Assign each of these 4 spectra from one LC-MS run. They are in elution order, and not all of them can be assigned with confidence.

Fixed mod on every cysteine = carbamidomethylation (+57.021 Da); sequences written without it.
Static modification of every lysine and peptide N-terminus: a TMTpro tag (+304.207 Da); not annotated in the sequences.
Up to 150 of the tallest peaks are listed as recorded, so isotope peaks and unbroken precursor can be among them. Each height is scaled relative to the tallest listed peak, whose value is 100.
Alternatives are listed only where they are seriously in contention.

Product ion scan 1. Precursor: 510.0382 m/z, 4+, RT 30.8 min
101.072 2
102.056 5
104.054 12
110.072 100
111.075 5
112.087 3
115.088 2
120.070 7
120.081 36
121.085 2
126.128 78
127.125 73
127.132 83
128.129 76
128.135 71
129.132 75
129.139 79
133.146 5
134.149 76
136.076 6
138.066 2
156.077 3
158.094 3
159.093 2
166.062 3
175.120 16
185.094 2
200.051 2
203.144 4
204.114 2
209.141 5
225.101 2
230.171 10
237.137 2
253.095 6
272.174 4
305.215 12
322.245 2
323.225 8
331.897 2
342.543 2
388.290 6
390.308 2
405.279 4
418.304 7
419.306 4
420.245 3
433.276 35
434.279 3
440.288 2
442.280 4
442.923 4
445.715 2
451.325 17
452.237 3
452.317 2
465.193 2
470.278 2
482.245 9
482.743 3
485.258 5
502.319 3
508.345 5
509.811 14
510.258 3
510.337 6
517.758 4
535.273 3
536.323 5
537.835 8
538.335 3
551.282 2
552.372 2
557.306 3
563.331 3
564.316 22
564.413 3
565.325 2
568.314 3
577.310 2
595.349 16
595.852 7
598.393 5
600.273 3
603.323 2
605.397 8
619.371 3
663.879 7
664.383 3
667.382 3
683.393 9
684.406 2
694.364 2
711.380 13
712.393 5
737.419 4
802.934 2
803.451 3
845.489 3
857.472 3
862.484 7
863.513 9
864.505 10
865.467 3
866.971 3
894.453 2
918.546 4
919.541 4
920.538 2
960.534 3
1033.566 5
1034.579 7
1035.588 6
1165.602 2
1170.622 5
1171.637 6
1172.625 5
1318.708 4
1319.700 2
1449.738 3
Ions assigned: 451.325 is y1+ +K | 508.345 is y2+ +G | 605.397 is y3+ +P | 502.319 is y6++ +LRE | 537.835 is y7++ +A | 595.349 is y8++ +D | 663.879 is y9++ +H | 442.923 is y9+++ | 737.419 is y10++ +F | 802.934 is y11++ +M | 433.276 is b1+ +Q | 564.316 is b2+ +M | 711.380 is b3+ +F | 482.245 is b5++ +HD | 517.758 is b6++ +A | 694.364 is b3-NH3+ | 405.279 is a1+ | 536.323 is a2+ | 683.393 is a3+ | 225.101 is int HD-CO | 253.095 is int HD | 470.278 is int ALRE | 101.072 is immonium Q | 102.056 is immonium E | 104.054 is immonium M | 110.072 is immonium H | 112.087 is immonium R-NH3 | 120.081 is immonium F | 305.215 is cleaved tag | 126.128 is reporter ion | 127.125 is reporter ion | 127.132 is reporter ion | 128.129 is reporter ion | 128.135 is reporter ion | 129.132 is reporter ion | 129.139 is reporter ion | 133.146 is reporter ion | 134.149 is reporter ion | 111.075 is immonium H iso1 | 121.085 is immonium F iso1 | 434.279 is b1+ iso1 | 482.743 is b5++ iso1 | 538.335 is y7++ iso1 | 565.325 is b2+ iso1 | 595.852 is y8++ iso1 | 664.383 is y9++ iso1
Leading candidate: QMFHDALREPGK
Chance of being right: 0.99
Alternatives: n/a
Taxon: Mus musculus; Order taken from the database: L7-E9

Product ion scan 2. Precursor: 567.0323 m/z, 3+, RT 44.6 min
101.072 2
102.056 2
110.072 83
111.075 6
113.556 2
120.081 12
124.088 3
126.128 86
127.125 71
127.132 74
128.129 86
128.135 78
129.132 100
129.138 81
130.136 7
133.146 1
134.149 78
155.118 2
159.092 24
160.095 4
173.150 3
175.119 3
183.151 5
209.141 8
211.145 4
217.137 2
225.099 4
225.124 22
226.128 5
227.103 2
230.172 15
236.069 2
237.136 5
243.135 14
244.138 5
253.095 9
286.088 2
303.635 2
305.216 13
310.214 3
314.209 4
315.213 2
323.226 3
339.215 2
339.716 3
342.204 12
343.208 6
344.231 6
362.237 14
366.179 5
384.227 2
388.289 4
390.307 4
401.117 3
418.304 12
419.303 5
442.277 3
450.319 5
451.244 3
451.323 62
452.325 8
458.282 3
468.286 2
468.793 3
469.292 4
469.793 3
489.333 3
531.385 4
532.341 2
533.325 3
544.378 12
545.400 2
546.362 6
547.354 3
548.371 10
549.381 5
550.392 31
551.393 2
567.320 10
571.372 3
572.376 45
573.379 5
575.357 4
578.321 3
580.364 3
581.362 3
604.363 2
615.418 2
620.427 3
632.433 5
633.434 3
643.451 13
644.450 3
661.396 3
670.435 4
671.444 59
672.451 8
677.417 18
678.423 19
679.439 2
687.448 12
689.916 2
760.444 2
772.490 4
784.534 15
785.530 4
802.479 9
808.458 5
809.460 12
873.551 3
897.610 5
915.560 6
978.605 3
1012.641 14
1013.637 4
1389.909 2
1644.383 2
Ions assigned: 175.119 is y1+ +R | 671.444 is y5+ | 784.534 is y6+ +L | 897.610 is y7+ +L | 546.362 is b2+ +QL | 802.479 is b5+ +AGQ | 915.560 is b6+ +L | 101.072 is immonium Q | 305.216 is cleaved tag | 126.128 is reporter ion | 127.125 is reporter ion | 127.132 is reporter ion | 128.129 is reporter ion | 128.135 is reporter ion | 129.132 is reporter ion | 129.138 is reporter ion | 130.136 is reporter ion | 133.146 is reporter ion | 134.149 is reporter ion | 672.451 is y5+ iso1 | 785.530 is y6+ iso1
Leading candidate: QLAGQLLRLRAR
Chance of being right: 0.65
Alternatives: n/a

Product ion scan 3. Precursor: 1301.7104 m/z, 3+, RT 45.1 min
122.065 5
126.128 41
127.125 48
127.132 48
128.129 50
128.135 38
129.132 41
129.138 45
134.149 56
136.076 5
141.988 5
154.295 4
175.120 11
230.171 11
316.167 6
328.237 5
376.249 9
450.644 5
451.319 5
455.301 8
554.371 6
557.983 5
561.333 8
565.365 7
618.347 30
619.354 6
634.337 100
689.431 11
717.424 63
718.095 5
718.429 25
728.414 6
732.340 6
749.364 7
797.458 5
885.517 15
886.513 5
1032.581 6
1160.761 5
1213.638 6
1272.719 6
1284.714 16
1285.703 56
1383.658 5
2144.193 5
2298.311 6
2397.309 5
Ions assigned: 451.319 is y1+ +K | 565.365 is y2+ +N | 728.414 is y3+ +Y | 376.249 is b1+ +A | 561.333 is b4+ +GGA | 618.347 is b5+ +G | 717.424 is b6+ +V | 885.517 is b8+ +PA | 1032.581 is b9+ +F | 689.431 is a6+ | 316.167 is int PAF | 136.076 is immonium Y | 126.128 is reporter ion | 127.125 is reporter ion | 127.132 is reporter ion | 128.129 is reporter ion | 128.135 is reporter ion | 129.132 is reporter ion | 129.138 is reporter ion | 134.149 is reporter ion | 619.354 is b5+ iso1 | 718.429 is b6+ iso1 | 886.513 is b8+ iso1
Leading candidate: AGGAGVPAFYTSTGYGTLVQEGGSPIKYNK
Chance of being right: 0.90
Alternatives: n/a
Taxon: Mus musculus; Order taken from the database: G2-A4, P7-A8, Y10-K27

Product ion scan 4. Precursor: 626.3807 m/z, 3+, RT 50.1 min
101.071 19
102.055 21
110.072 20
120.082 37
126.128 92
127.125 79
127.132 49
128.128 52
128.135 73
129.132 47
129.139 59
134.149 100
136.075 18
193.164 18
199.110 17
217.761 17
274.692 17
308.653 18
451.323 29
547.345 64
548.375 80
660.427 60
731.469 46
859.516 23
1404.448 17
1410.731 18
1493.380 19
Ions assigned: 451.323 is y1+ +K | 548.375 is y2+ +P | 274.692 is y2++ | 547.345 is b2+ +EL | 660.427 is b3+ +I | 731.469 is b4+ +A | 101.071 is immonium Q | 102.055 is immonium E | 126.128 is reporter ion | 127.125 is reporter ion | 127.132 is reporter ion | 128.128 is reporter ion | 128.135 is reporter ion | 129.132 is reporter ion | 129.139 is reporter ion | 134.149 is reporter ion
Leading candidate: ELIAQLELDPK
Chance of being right: 0.99
Alternatives: n/a
Taxon: Mus musculus; Order taken from the database: E1-L2, Q5-D9

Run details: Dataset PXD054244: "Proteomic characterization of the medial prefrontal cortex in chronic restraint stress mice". Taxon: Mus musculus. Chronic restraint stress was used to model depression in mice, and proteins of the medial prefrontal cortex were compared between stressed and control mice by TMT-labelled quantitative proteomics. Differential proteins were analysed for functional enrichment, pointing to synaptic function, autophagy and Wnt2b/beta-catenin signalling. The sample: material: medial prefrontal cortex. For digestion, trypsin was used. Acquired on Orbitrap Fusion Lumos.